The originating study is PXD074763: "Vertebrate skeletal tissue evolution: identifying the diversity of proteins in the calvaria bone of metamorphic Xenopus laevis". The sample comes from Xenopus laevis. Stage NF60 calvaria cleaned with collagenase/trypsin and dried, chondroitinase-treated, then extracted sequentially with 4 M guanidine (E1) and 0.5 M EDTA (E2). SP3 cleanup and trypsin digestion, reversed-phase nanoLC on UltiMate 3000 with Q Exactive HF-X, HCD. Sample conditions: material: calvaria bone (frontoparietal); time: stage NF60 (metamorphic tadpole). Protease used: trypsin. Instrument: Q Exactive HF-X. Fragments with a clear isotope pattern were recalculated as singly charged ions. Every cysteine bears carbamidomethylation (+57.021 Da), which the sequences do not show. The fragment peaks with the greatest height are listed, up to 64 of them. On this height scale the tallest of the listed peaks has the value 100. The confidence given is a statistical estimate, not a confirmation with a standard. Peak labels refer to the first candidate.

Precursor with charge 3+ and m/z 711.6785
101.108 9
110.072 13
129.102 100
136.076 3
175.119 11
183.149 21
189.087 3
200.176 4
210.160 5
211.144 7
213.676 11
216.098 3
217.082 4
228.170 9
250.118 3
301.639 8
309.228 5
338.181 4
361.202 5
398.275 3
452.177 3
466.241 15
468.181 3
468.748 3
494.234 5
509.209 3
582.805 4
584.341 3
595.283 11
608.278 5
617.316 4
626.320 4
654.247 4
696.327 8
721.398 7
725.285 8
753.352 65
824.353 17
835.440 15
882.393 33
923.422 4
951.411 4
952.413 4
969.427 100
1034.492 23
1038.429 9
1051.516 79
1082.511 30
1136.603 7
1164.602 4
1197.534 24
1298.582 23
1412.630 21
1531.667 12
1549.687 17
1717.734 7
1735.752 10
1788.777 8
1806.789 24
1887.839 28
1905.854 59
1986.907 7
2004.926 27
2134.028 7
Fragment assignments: {"a1": 101.11, "imm(H)": 110.07, "imm(Y)": 136.08, "y1": 175.12, "internal-TD-CO": 189.09, "a2": 200.18, "b2-H2O": 210.16, "b2-NH3": 211.14, "internal-NT": 216.10, "internal-TD": 217.08, "b2": 228.17, "b3-H2O": 309.23, "y2": 338.18, "b7²⁺": 361.20, "b4": 398.28, "y3": 466.24, "internal-HNTD": 468.18, "b9²⁺": 468.75, "b11²⁺": 582.81, "b6": 584.34, "y4": 595.28, "b12-H2O²⁺": 617.32, "b12²⁺": 626.32, "y5": 696.33, "b7": 721.40, "y6": 753.35, "b8": 835.44, "y7": 882.39, "y8-H2O": 951.41, "y8-H2O iso1": 952.41, "y8": 969.43, "b10-NH3": 1034.49, "b10": 1051.52, "y9": 1082.51, "a11": 1136.60, "b11": 1164.60, "y10": 1197.53, "y11": 1298.58, "y12": 1412.63, "y13-H2O": 1531.67, "y13": 1549.69, "y15-H2O": 1717.73, "y15": 1735.75, "y16-H2O": 1788.78, "y16": 1806.79, "y17-H2O": 1887.84, "y17": 1905.85, "y18-H2O": 1986.91, "y18": 2004.93}
Putative peptide: KVVAGEHNTDISEGTEQYR, probability 0.99
Modifications: none | Matched intensity: 79%